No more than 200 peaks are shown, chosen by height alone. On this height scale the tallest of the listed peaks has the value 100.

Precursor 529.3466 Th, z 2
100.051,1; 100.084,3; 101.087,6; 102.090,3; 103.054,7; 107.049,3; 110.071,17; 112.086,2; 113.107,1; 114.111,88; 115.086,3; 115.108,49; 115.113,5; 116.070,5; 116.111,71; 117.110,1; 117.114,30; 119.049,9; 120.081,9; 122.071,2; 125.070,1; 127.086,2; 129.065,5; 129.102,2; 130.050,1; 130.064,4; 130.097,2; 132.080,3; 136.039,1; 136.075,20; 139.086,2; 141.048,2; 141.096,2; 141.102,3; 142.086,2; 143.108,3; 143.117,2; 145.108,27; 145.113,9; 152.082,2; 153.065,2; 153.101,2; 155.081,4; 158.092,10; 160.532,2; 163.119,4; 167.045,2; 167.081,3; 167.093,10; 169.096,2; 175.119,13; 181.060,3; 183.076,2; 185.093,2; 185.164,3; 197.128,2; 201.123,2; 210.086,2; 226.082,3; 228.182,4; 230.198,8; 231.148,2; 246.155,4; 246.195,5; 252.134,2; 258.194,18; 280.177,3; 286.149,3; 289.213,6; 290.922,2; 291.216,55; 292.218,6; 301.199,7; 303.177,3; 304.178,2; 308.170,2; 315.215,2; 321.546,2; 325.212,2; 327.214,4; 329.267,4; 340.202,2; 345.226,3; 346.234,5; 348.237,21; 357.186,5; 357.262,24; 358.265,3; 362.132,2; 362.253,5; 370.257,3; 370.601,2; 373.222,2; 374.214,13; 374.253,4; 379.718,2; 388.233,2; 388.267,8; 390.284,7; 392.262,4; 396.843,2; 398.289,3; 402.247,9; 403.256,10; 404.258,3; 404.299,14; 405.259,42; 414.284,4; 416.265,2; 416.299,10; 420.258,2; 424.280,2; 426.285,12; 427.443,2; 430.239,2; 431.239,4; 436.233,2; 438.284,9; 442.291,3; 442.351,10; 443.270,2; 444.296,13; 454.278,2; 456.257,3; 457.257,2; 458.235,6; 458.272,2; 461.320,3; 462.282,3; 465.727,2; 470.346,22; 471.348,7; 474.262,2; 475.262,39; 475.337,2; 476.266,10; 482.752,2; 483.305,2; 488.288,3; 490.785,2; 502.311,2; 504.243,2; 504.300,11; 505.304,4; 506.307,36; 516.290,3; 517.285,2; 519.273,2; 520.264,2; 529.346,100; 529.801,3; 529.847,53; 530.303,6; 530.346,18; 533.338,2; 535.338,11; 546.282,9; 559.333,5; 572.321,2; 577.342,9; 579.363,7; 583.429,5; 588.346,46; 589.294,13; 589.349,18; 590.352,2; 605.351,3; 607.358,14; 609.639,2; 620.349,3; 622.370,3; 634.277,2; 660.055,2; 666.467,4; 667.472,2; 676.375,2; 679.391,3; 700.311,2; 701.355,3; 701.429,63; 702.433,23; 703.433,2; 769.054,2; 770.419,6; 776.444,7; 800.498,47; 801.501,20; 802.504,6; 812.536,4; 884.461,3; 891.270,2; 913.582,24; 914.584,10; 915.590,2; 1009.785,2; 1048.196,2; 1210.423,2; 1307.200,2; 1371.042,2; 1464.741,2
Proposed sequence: (itraq4)-LVIITAGAR (very high)
Mods: an iTRAQ 4-plex tag on the N-terminus | Theoretical neutral mass: 1056.6777 Da | Cleavages seen: 8 of 8 | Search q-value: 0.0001 | Precursor neutral mass: 1056.679 Da | Residues the ladder does not order: none
What each peak is: imm R-NH3 112.086, reporter 114.111, reporter 115.108, reporter 115.113, reporter 116.111, reporter 117.110, reporter 117.114, intact tag 145.108, y1-NH3 158.092, y1 175.119, a1 230.198, y2 246.155, b1 258.194, y3-NH3 286.149, y3 303.177, a2 329.267, y4-NH3 357.186, b2 357.262, b2 M+1 358.265, y4 374.214, a3 442.351, y5-NH3 458.235, b3 470.346, b3 M+1 471.348, y5 475.262, y5 M+1 476.266, precursor++ 529.346, precursor++ M+1 529.847, precursor++ M+2 530.346, b4 583.429, y6 588.346, y6 M+1 589.349, y6 M+2 590.352, b5-H2O 666.467, b5-H2O M+1 667.472, y7 701.429, y7 M+1 702.433, y7 M+2 703.433, y8 800.498, y8 M+1 801.501, y8 M+2 802.504, b7 812.536

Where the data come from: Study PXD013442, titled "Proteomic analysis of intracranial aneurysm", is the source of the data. Source species: Homo sapiens. Sample details: material: brain vessel tissue; groups in itraq mix: control and three intracranial aneurysm subgroups (pooled). Cleavage enzyme: trypsin. Measured on LTQ Orbitrap (HCD).